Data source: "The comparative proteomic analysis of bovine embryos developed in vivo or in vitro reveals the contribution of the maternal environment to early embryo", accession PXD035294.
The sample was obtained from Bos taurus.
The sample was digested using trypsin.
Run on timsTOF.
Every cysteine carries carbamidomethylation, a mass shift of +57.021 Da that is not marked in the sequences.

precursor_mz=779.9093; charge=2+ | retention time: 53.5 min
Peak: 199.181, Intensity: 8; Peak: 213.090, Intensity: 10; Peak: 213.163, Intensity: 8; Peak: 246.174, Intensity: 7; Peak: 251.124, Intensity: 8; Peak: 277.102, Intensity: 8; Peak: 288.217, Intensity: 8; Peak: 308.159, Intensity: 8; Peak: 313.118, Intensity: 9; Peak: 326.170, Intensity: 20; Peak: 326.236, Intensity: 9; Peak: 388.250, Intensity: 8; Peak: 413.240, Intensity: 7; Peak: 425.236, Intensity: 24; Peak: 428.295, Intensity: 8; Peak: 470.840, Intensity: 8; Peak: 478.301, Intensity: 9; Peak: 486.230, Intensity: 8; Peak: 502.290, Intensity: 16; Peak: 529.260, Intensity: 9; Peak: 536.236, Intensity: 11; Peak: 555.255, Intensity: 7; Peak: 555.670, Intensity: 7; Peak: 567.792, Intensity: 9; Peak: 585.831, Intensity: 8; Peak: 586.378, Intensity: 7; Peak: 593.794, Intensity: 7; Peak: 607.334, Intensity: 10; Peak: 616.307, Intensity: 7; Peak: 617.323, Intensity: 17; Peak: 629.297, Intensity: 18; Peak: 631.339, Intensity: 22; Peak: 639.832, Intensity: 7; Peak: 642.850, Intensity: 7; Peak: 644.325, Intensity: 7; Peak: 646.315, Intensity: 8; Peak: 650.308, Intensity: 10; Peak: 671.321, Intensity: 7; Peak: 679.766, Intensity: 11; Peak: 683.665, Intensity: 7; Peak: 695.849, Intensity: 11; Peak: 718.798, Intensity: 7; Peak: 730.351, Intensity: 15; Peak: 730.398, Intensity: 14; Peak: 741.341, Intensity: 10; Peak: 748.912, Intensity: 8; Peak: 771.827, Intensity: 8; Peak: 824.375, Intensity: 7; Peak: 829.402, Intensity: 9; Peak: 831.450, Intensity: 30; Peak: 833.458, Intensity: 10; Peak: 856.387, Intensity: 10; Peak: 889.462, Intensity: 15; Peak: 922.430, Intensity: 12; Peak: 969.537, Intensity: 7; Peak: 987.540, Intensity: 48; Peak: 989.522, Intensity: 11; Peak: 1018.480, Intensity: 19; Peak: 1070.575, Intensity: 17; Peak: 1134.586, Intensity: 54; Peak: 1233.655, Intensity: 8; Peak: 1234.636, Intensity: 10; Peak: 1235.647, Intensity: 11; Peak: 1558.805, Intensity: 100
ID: DPIVM[Oxidation]GVTVEAGQVK
Confidence: very strong, 99%
Competing matches: none
Monoisotopic mass: 1557.8072 Da; Precursor mass error: -2.0 ppm; Matched intensity: 51%; Backbone bonds with an ion: 9 of 14; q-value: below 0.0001; Protein: Eukaryotic translation initiation factor 5B (EIF5B, F1N6Y7); Taxon: Bos taurus; Neutral mass: 1557.804 Da
Peak identities:
Peak: 199.181, Intensity: 8 ?; Peak: 213.090, Intensity: 10 b2; Peak: 213.163, Intensity: 8 ?; Peak: 246.174, Intensity: 7 ?; Peak: 251.124, Intensity: 8 ?; Peak: 277.102, Intensity: 8 ?; Peak: 288.217, Intensity: 8 ?; Peak: 308.159, Intensity: 8 b3-18; Peak: 313.118, Intensity: 9 ?; Peak: 326.170, Intensity: 20 b3; Peak: 326.236, Intensity: 9 ?; Peak: 388.250, Intensity: 8 ?; Peak: 413.240, Intensity: 7 ?; Peak: 425.236, Intensity: 24 b4; Peak: 428.295, Intensity: 8 ?; Peak: 470.840, Intensity: 8 ?; Peak: 478.301, Intensity: 9 ?; Peak: 486.230, Intensity: 8 ?; Peak: 502.290, Intensity: 16 y5; Peak: 529.260, Intensity: 9 ?; Peak: 536.236, Intensity: 11 ?; Peak: 555.255, Intensity: 7 ?; Peak: 555.670, Intensity: 7 ?; Peak: 567.792, Intensity: 9 y11^2; Peak: 585.831, Intensity: 8 ?; Peak: 586.378, Intensity: 7 ?; Peak: 593.794, Intensity: 7 ?; Peak: 607.334, Intensity: 10 ?; Peak: 616.307, Intensity: 7 ?; Peak: 617.323, Intensity: 17 y12^2; Peak: 629.297, Intensity: 18 b6; Peak: 631.339, Intensity: 22 y6; Peak: 639.832, Intensity: 7 ?; Peak: 642.850, Intensity: 7 ?; Peak: 644.325, Intensity: 7 ?; Peak: 646.315, Intensity: 8 ?; Peak: 650.308, Intensity: 10 ?; Peak: 671.321, Intensity: 7 ?; Peak: 679.766, Intensity: 11 ?; Peak: 683.665, Intensity: 7 ?; Peak: 695.849, Intensity: 11 ?; Peak: 718.798, Intensity: 7 ?; Peak: 730.351, Intensity: 15 ?; Peak: 730.398, Intensity: 14 y7; Peak: 741.341, Intensity: 10 ?; Peak: 748.912, Intensity: 8 ?; Peak: 771.827, Intensity: 8 ?; Peak: 824.375, Intensity: 7 ?; Peak: 829.402, Intensity: 9 b8; Peak: 831.450, Intensity: 30 y8; Peak: 833.458, Intensity: 10 ?; Peak: 856.387, Intensity: 10 ?; Peak: 889.462, Intensity: 15 ?; Peak: 922.430, Intensity: 12 ?; Peak: 969.537, Intensity: 7 y10-18; Peak: 987.540, Intensity: 48 y10; Peak: 989.522, Intensity: 11 ?; Peak: 1018.480, Intensity: 19 ?; Peak: 1070.575, Intensity: 17 y11-64; Peak: 1134.586, Intensity: 54 y11; Peak: 1233.655, Intensity: 8 y12; Peak: 1234.636, Intensity: 10 ?; Peak: 1235.647, Intensity: 11 ?; Peak: 1558.805, Intensity: 100 parent